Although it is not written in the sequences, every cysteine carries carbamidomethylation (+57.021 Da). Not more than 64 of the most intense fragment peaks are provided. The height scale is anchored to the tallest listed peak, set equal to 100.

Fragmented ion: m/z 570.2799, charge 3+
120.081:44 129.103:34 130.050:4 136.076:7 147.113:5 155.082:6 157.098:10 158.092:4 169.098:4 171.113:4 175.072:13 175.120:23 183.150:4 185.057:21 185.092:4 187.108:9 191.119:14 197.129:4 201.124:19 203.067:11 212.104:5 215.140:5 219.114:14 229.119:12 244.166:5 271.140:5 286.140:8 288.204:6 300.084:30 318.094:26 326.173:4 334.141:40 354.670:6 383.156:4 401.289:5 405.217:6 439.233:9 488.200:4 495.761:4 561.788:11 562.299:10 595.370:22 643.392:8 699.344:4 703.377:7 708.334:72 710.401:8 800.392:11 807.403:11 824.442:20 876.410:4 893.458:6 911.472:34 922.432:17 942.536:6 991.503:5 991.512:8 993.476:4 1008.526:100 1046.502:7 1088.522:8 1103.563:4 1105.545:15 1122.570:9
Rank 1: DSDLGVNPSNDGHIIR
Match probability: 99%
Error: +0.1 ppm; Cleavages seen: 12 of 15; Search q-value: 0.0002; Protein: Ribosome-recycling factor (frr, A0ABY3YX93); Precursor neutral mass: 1707.818 Da; Order not fixed by the main ion series: D1-S2, L4-G5, G12-H13
Peak assignments:
120.081 44 n/a
129.103 34 int(GV-CO)
130.050 4 n/a
136.076 7 n/a
147.113 5 n/a
155.082 6 n/a
157.098 10 int(GV)
158.092 4 y1-NH3
169.098 4 n/a
171.113 4 int(LG)
175.072 13 a2
175.120 23 y1
183.150 4 n/a
185.057 21 b2-H2O
185.092 4 int(PS)
187.108 9 n/a
191.119 14 n/a
197.129 4 n/a
201.124 19 int(DL-CO)
203.067 11 b2
212.104 5 int(NP)
215.140 5 n/a
219.114 14 n/a
229.119 12 int(DL)
244.166 5 n/a
271.140 5 int(GVN)
286.140 8 int(DLG)
288.204 6 y2
300.084 30 b3-H2O
318.094 26 b3
326.173 4 n/a
334.141 40 n/a
354.670 6 n/a
383.156 4 n/a
401.289 5 y3
405.217 6 n/a
439.233 9 n/a
488.200 4 b5
495.761 4 y9-H2O²⁺
561.788 11 y10²⁺
562.299 10 n/a
595.370 22 y5
643.392 8 n/a
699.344 4 n/a
703.377 7 n/a
708.334 72 n/a
710.401 8 y6
800.392 11 n/a
807.403 11 n/a
824.442 20 y7
876.410 4 n/a
893.458 6 y8-H2O
911.472 34 y8
922.432 17 n/a
942.536 6 n/a
991.503 5 y9-NH3
991.512 8 n/a
993.476 4 n/a
1008.526 100 y9
1046.502 7 n/a
1088.522 8 n/a
1103.563 4 n/a
1105.545 15 y10-NH3
1122.570 9 y10

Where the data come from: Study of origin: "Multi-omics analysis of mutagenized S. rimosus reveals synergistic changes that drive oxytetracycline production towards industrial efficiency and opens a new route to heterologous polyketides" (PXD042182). Sample source (organism): Streptomyces rimosus subsp. rimosus. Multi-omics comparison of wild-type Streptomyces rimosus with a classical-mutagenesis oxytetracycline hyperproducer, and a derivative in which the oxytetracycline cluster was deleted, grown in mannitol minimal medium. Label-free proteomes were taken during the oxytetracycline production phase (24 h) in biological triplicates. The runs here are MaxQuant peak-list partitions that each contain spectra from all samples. Sample conditions: material: cells. Cleavage enzyme: trypsin. The experiment used Q Exactive HF as its mass spectrometer. Fragment m/z values are singly charged equivalents where a charge could be assigned, and as recorded otherwise.